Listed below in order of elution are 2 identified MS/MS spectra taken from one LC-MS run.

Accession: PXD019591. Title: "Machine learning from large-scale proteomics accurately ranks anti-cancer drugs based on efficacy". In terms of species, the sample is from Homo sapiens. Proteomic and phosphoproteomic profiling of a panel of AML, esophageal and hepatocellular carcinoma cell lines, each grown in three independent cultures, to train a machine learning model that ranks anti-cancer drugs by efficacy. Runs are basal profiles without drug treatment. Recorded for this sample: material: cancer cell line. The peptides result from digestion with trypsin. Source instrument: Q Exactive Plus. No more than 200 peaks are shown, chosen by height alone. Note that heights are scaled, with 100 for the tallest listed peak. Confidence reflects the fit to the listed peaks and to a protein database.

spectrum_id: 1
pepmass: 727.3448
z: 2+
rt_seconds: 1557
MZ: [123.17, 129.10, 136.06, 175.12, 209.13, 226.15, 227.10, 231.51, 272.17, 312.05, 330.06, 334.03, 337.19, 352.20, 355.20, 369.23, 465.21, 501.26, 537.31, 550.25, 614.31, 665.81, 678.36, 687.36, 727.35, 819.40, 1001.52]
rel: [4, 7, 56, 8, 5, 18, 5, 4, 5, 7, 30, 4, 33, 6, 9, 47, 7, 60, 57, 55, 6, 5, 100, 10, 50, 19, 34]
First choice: KPEPPGSGS[Phospho]PAPPR
Match confidence: 0.90
Other candidates: KPEPPGS[Phospho]GSPAPPR 0.10
Positional isomers that this scan does not fully resolve.
Mods: phosphorylation on S9; Calculated monoisotopic mass: 1452.6762 Da; Protein's organism: Homo sapiens
Ion assignments, assuming the first:
y1: 175.12
b2-NH3: 209.13
b2: 226.15
internal PE: 227.10
y2: 272.17
b3-H2O: 337.19
y3-NH3: 352.20
b3: 355.20
y3: 369.23
y11-H3PO4++: 501.26
y5: 537.31
y11++: 550.25
y13-H3PO4++: 614.31
precursor-H3PO4++: 678.36
precursor++: 727.35
b9-H3PO4: 819.40
y11-H3PO4: 1001.52

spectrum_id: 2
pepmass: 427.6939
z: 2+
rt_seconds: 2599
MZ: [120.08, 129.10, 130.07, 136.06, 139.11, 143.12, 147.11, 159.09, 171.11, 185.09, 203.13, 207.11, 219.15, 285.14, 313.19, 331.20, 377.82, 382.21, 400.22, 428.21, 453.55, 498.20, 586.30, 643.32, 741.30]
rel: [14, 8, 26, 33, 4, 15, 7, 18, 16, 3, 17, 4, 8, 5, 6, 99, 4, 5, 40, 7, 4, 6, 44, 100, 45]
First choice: LGWS[Phospho]PSK
Match confidence: 0.99
Other candidates: n/a
Mods: phosphorylation on S4; Calculated monoisotopic mass: 853.3735 Da; Protein's organism: Homo sapiens
Ion assignments:
y1-H2O: 129.10
a2: 143.12
y1: 147.11
imm W: 159.09
b2: 171.11
internal PS: 185.09
y3-H2O: 313.19
y3: 331.20
y4-H3PO4: 400.22
y4: 498.20
y5-H3PO4: 586.30
y6-H3PO4: 643.32
y6: 741.30